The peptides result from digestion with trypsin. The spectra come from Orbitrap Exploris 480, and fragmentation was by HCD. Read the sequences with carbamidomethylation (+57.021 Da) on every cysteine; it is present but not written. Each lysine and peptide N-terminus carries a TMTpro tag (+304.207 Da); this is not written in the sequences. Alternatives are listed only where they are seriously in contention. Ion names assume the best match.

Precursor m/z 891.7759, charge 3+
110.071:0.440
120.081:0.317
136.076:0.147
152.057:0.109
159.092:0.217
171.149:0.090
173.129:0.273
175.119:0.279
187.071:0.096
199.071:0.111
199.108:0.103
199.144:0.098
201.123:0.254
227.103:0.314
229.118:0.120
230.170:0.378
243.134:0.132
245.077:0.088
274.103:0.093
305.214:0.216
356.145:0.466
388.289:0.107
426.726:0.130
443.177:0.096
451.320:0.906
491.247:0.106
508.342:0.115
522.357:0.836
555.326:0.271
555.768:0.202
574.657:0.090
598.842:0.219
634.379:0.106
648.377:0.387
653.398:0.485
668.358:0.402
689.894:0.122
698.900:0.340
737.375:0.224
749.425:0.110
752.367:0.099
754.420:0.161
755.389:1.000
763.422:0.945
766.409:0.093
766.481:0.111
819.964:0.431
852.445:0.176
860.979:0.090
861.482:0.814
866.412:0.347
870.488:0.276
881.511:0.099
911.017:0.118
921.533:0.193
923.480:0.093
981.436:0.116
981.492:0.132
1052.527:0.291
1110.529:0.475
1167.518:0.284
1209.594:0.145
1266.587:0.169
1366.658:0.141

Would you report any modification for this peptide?
No, none.

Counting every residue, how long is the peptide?
21 amino acid residues.

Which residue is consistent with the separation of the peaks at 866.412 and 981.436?
The gap equals 115.024 and corresponds to aspartate (D), which has a residue mass of 115.027.

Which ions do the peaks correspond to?
175.12: y1 +R; 752.37: y7; 866.41: y8 +N; 981.44: y9 +D; 1167.52: y10 +W; 1266.59: y11 +V; 668.36: b3 +SFE; 755.39: b4 +S; 852.45: b5 +P; 981.49: b6 +E; 1110.53: b7 +E; 1209.59: b8 +V; 737.38: b4-H2O; 356.15: int PEE; 443.18: int ESPE; 120.08: immonium F; 136.08: immonium Y; 159.09: immonium W; 305.21: cleaved tag

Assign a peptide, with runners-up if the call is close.
SFESPEEVVVVWDNGTAANYR
Match probability: 0.99